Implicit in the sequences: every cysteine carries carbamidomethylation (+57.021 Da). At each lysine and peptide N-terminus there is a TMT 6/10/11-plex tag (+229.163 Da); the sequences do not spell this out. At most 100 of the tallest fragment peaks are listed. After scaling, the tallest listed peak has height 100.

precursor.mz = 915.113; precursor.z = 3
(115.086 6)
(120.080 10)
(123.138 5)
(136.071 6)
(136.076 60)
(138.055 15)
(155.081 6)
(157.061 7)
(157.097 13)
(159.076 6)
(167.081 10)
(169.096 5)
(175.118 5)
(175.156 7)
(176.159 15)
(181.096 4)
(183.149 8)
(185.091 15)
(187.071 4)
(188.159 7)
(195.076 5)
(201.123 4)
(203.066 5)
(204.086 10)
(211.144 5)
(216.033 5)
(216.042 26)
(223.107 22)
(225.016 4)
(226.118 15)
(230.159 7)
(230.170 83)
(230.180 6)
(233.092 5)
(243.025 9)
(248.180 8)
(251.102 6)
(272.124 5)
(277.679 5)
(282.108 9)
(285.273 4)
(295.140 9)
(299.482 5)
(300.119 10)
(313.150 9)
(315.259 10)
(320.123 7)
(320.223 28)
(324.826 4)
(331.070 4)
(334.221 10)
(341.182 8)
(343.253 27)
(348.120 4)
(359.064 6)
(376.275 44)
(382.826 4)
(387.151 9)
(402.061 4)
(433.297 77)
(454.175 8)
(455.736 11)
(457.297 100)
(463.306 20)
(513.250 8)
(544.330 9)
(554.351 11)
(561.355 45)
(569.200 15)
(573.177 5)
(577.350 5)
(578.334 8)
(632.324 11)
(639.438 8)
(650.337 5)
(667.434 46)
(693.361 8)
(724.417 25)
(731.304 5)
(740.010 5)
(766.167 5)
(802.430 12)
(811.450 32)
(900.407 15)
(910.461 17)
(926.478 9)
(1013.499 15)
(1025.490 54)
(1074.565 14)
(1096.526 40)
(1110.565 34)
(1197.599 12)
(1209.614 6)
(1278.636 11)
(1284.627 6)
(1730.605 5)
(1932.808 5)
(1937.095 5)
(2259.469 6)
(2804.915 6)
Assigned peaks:
immonium Y: 136.076
int(SP-CO): 157.097
int(DA-CO): 159.076
int(SP-H2O): 167.081
int(PI-CO): 183.149
int(SP): 185.091
int(DA): 187.071
int(LS): 201.123
int(SD): 203.066
int(PI): 211.144
immonium Y(ph): 216.042
int(SY-CO): 223.107
intact tag: 230.170
int(SY-H2O): 233.092
int(SY): 251.102
int(SSP): 272.124
int(PSD-H2O): 282.108
int(PSD): 300.119
a1: 315.259
int(Y[+79.9663]D-CO): 331.070
b1: 343.253
int(Y[+79.9663]D): 359.064
y1: 376.275
int(SPSD): 387.151
y2: 433.297
int(PIY[+79.9663]): 454.175
b2: 457.297
y3-NH3: 544.330
b3: 554.351
y3: 561.355
int(PIY[+79.9663]D): 569.200
a4: 639.438
b4: 667.434
y4: 724.417
y5: 811.450
b5: 910.461
y6: 926.478
y7: 1013.499
b6: 1025.490
b7: 1096.526
y8: 1110.565
y9: 1197.599
b8: 1209.614
b9-H2O: 1278.636
y10: 1284.627
Interpretation: INPIY[+79.9663]DALSYSSPSDSYQGK
How sure: very strong
Competing matches: none
Theoretical neutral mass: 2742.3195 Da
Source protein: Nectin-2 (NECTIN2, Q92692)
Organism: Homo sapiens
Order taken from the database: S9-Y10

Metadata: Biological source: Homo sapiens. Sample details: strain: KKU-213; material: biliary tract cancer cells; extract: IMAC phosphopeptide enrichment. Digestion enzyme: trypsin. The mass spectrometer was Q Exactive.